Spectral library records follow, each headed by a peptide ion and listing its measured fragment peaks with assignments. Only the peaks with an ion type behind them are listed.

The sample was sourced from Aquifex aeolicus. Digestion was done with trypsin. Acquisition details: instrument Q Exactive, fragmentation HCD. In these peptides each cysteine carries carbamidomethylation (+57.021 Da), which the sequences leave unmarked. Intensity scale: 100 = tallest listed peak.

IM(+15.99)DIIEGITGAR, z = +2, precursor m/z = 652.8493
```
175.119 : 18 (y1)
197.128 : 16 (b2-64)
201.123 : 7 (int(DI-28))
215.139 : 12 (int(IT))
229.118 : 7 (int(DI))
243.134 : 7 (int(IE))
261.126 : 25 (b2)
263.069 : 15 (int(M(+15.99)D))
376.154 : 62 (b3)
404.224 : 11 (y4)
461.243 : 22 (a4)
489.240 : 16 (b4)
574.330 : 39 (y6)
596.309 : 7 (y11^2+)
620.848 : 13 (p-64^2+)
703.375 : 55 (y7)
816.457 : 87 (y8)
929.531 : 22 (y9)
1044.566 : 100 (y10)
```
ID confidence: 0.99

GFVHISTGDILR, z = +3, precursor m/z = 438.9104
```
158.092 : 5 (y1-17)
159.076 : 4 (int(TG))
173.055 : 5 (int(GD))
175.119 : 46 (y1)
177.102 : 100 (a2)
183.113 : 4 (int(IS-18))
201.123 : 12 (int(IS))
201.145 : 5 (y3^2+)
205.097 : 17 (b2)
209.140 : 12 (int(VH-28))
223.155 : 17 (int(HI-28))
229.118 : 6 (int(DI))
237.134 : 59 (int(VH))
251.150 : 19 (int(HI))
271.176 : 14 (y2-17)
274.104 : 3 (int(TGD))
286.139 : 4 (int(GDI))
288.203 : 72 (y2)
350.219 : 24 (int(VHI))
384.202 : 6 (int(FVH))
401.287 : 61 (y3)
413.229 : 10 (a4)
437.253 : 5 (int(VHIS))
441.223 : 23 (b4)
497.284 : 4 (int(FVHI))
506.282 : 13 (y9^2+)
516.313 : 39 (y4)
526.311 : 11 (a5)
554.307 : 19 (b5)
573.335 : 64 (y5)
623.332 : 8 (b6-18)
641.340 : 9 (b6)
674.386 : 21 (y6)
724.373 : 4 (b7-18)
743.400 : 5 (y7-18)
761.415 : 42 (y7)
856.491 : 3 (y8-18)
874.498 : 48 (y8)
914.428 : 10 (b9)
```
ID confidence: 0.99

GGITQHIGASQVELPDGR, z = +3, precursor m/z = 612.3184
```
175.119 : 9 (y1)
197.128 : 4 (int(IT-18))
200.139 : 4 (a3)
201.123 : 9 (int(VE-28))
215.139 : 8 (int(IT))
216.097 : 11 (int(SQ))
222.614 : 17 (y4^2+)
228.134 : 9 (b3)
229.119 : 13 (int(VE))
232.140 : 71 (y2)
279.154 : 6 (y5^2+)
311.171 : 4 (b4-18)
329.183 : 6 (b4)
347.168 : 8 (y3)
367.172 : 8 (int(TQH))
379.207 : 4 (int(QHI))
427.192 : 10 (y4-17)
444.220 : 100 (y4)
448.232 : 5 (y8-18^2+)
516.765 : 10 (b11-18^2+)
525.770 : 10 (b11^2+)
557.304 : 56 (y5)
566.301 : 7 (b12-18^2+)
576.291 : 5 (b6-18)
594.302 : 14 (b6)
668.336 : 14 (y6-18)
679.384 : 4 (a7)
686.347 : 98 (y6)
689.855 : 4 (y13^2+)
690.360 : 6 (b7-17)
707.383 : 17 (b7)
764.403 : 8 (b8)
785.415 : 53 (y7)
795.411 : 4 (y15-18^2+)
804.408 : 4 (y15^2+)
835.442 : 21 (b9)
896.444 : 6 (y8-17)
904.464 : 15 (b10-18)
913.475 : 5 (y8)
922.479 : 13 (b10)
1032.524 : 13 (b11-18)
1050.533 : 31 (b11)
1149.601 : 6 (b12)
1278.647 : 8 (b13)
```
ID confidence: 0.99

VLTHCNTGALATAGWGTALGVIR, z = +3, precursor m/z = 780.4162
```
155.081 : 4 (int(AT-18))
159.092 : 35 (imm(W))
173.092 : 5 (int(AT))
175.119 : 10 (y1)
185.165 : 9 (a2)
213.160 : 6 (b2)
216.114 : 3 (int(GW-28))
230.114 : 4 (int(TGA))
244.109 : 6 (int(GW))
288.203 : 10 (y2)
387.270 : 4 (y3)
444.292 : 24 (y4)
468.721 : 4 (b9-18^2+)
469.214 : 7 (b9-17^2+)
477.725 : 16 (b9^2+)
525.263 : 5 (b10-18^2+)
525.758 : 5 (b10-17^2+)
534.269 : 12 (b10^2+)
557.377 : 19 (y5)
569.786 : 6 (b11^2+)
620.311 : 7 (b12^2+)
628.415 : 19 (y6)
646.822 : 4 (b13-18^2+)
675.333 : 4 (b14-18^2+)
725.341 : 4 (b6)
729.461 : 25 (y7)
786.482 : 100 (y8)
826.383 : 6 (b7)
883.403 : 8 (b8)
926.446 : 5 (a9)
937.412 : 4 (b9-17)
954.443 : 72 (b9)
972.563 : 35 (y9)
1029.583 : 92 (y10)
1067.529 : 22 (b10)
1100.622 : 25 (y11)
1138.566 : 18 (b11)
1201.668 : 18 (y12)
1221.607 : 5 (b12-18)
1239.623 : 4 (b12)
1272.708 : 7 (y13)
1367.674 : 16 (b14)
```
ID confidence: 0.99

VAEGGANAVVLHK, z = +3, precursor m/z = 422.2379
```
171.113 : 84 (b2)
186.087 : 23 (int(GGA))
244.092 : 11 (int(EGG))
266.160 : 35 (y2-18)
284.171 : 93 (y2)
315.130 : 11 (int(AEGG))
350.218 : 21 (int(VLH))
390.736 : 14 (y7^2+)
397.255 : 61 (y3)
449.287 : 9 (int(VVLH))
454.770 : 10 (y9^2+)
483.281 : 23 (y10^2+)
496.325 : 100 (y4)
538.793 : 20 (y11-18^2+)
547.805 : 12 (y11^2+)
581.268 : 9 (b7-18)
583.323 : 10 (y12^2+)
595.392 : 73 (y5)
599.279 : 13 (b7)
666.430 : 55 (y6)
670.317 : 12 (b8)
763.443 : 13 (y7-17)
780.472 : 51 (y7)
851.508 : 13 (y8)
908.536 : 15 (y9)
965.551 : 43 (y10)
```
ID confidence: 0.99